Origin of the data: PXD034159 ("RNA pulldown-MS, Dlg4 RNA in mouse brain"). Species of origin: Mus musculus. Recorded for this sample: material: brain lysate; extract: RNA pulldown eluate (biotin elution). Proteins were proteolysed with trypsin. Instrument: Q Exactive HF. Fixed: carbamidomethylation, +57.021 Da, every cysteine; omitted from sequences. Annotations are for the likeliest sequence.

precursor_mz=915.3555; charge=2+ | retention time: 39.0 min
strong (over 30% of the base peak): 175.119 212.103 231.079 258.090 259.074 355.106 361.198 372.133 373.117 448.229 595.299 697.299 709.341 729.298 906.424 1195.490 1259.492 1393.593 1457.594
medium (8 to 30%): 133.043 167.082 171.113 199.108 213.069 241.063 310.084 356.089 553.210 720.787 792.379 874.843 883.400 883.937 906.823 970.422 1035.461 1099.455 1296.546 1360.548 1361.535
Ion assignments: 133.043 a1; 171.113 internal PT-CO; 175.119 y1; 199.108 internal PT; 258.090 b2; 355.106 b3-H2O; 356.089 b3-NH3; 361.198 y2; 373.117 b3; 448.229 y3; 553.210 b5-H2O; 595.299 y4; 697.299 y11-CH4SO(2+); 709.341 y5; 720.787 y11-NH3(2+); 729.298 y11(2+); 792.379 y6-CH4SO; 906.424 y7-CH4SO; 970.422 y7; 1035.461 y8-CH4SO; 1099.455 y8; 1195.490 y9-CH4SO; 1259.492 y9; 1296.546 y10-CH4SO; 1360.548 y10; 1393.593 y11-CH4SO; 1457.594 y11
Ranking:
* CPN(deam)PTCENM(ox)NFSWR - 0.90
Chemical formula: C75H108N22O26S3
Monoisotopic mass: 1828.6967 Da
Error: -0.2 ppm
Explained intensity: 72%
Bonds covered: 11 of 13
Residues whose order the peaks leave open: C1-P2, N8-M9